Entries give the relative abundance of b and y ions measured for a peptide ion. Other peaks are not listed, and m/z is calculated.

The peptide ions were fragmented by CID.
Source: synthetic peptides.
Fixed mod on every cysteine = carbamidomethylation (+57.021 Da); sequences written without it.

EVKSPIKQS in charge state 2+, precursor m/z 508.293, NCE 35
234.108	43	y2
362.203	29	y3
391.742	14	b7 2+
394.237	57	y7 2+
444.245	100	b4
455.771	57	b8 2+
475.287	29	y4
572.340	86	y5
654.382	14	b6
659.372	86	y6
782.477	86	b7
787.467	29	y7

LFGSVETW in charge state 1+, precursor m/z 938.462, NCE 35
306.145	7	y2
405.213	7	b4
435.187	10	y3
504.282	50	b5
534.256	27	y4
621.288	7	y5
633.324	52	b6
678.309	1	y6
734.372	100	b7

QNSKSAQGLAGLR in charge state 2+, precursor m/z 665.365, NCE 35
416.262	14	y4
586.367	43	y6
601.336	14	y12 2+
714.426	29	y7
785.463	29	y8
872.495	100	y9
1087.622	14	y11

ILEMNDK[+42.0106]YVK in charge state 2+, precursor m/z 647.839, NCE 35
227.175	16	b2
246.181	3	y2
347.692	1	y5 2+
356.218	16	b3
404.714	1	y6 2+
409.245	14	y3
470.234	2	y7 2+
487.258	7	b4
525.252	1	b8 2+
534.755	26	y8 2+
574.786	3	b9 2+
579.350	10	y4
591.297	24	y9 2+
601.301	9	b5
694.377	22	y5
716.328	4	b6
808.420	34	y6
886.434	6	b7
939.460	54	y7
1049.497	6	b8
1068.503	100	y8
1148.566	15	b9
1181.587	4	y9

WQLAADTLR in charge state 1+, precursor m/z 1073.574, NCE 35
315.145	2	b2
389.251	100	y3
428.229	7	b3
499.266	4	b4
504.278	13	y4
570.303	3	b5
575.315	6	y5
646.352	12	y6
685.330	9	b6
759.436	21	y7
786.378	5	b7
887.495	8	y8
899.462	16	b8

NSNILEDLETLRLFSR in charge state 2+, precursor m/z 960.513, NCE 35
316.125	3	b3
409.219	3	y3
429.209	8	b4
522.303	17	y4
542.293	5	b5
567.835	100	y9 2+
625.349	27	y10 2+
671.336	3	b6
678.405	3	y5
689.870	5	y11 2+
699.865	2	b12 2+
746.412	8	y12 2+
756.407	2	b13 2+
786.363	10	b7
791.489	3	y6
802.954	10	y13 2+
829.941	5	b14 2+
859.975	14	y14 2+
873.457	5	b15 2+
892.536	25	y7
899.447	5	b8
903.491	10	y15 2+
1021.579	5	y8
1028.490	3	b9
1129.537	2	b10
1134.663	61	y9
1249.690	8	y10
1378.733	3	y11
1398.722	10	b12
1491.817	3	y12
1511.806	3	b13
1658.875	3	b14
1745.907	7	b15

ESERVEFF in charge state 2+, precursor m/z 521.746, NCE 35
166.086	42	y1
217.082	6	b2
313.155	100	y2
346.124	2	b3
365.672	2	b6 2+
439.206	51	b7 2+
442.197	7	y3
457.224	2	y7 2+
502.226	7	b4
541.266	4	y4
601.294	14	b5
697.367	5	y5
730.337	74	b6
826.409	16	y6
877.405	75	b7

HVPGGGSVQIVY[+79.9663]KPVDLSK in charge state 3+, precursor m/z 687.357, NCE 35
237.135	6	b2
462.256	1	y4
863.942	5	y16 2+
912.469	100	y17 2+
913.964	4	b17 2+

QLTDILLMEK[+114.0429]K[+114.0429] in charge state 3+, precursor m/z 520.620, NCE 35
242.150	4	b2
252.150	3	y2 2+
261.156	45	y1
316.672	9	y3 2+
343.198	5	b3
382.192	54	y4 2+
438.734	47	y5 2+
458.225	7	b4
495.276	65	y6 2+
503.294	100	y2
551.818	15	y7 2+
571.309	18	b5
609.332	22	y8 2+
632.336	50	y3
650.352	19	b10 2+
659.855	28	y9 2+
684.393	33	b6
716.397	6	y10 2+
763.377	52	y4
797.477	29	b7
876.461	11	y5
928.517	6	b8
1057.560	1	b9